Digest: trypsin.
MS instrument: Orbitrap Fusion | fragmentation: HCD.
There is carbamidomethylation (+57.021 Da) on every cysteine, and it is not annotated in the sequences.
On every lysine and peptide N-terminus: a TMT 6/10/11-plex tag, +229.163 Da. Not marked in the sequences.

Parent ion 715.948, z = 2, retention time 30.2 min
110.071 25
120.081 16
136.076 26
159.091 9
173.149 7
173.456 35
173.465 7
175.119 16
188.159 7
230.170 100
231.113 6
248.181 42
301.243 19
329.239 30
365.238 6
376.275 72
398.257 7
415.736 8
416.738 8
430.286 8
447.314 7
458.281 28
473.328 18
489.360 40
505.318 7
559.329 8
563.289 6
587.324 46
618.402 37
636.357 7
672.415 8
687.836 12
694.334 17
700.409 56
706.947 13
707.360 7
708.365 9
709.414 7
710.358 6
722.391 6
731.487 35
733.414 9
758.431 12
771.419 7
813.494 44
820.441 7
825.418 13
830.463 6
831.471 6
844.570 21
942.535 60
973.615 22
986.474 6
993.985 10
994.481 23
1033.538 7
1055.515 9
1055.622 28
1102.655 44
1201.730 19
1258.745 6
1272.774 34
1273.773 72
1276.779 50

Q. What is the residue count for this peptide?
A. The peptide is 8 residues long.

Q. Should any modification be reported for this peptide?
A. The answer is no.

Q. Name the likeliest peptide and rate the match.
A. VEELIEIK (confident)

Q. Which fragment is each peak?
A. 230.170 cleaved tag, 301.243 a1, 329.239 b1, 376.275 y1, 430.286 a2, 458.281 b2, 489.360 y2, 559.329 a3, 587.324 b3, 618.402 y3, 672.415 a4, 700.409 b4, 706.947 parent-H2O²⁺, 731.487 y4, 813.494 b5, 844.570 y5, 942.535 b6, 973.615 y6, 1055.622 b7, 1102.655 y7

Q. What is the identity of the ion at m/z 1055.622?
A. Ion: b7. m/z: 1055.622. Corresponds to the first 7 residues (VEELIEI), charge 1+.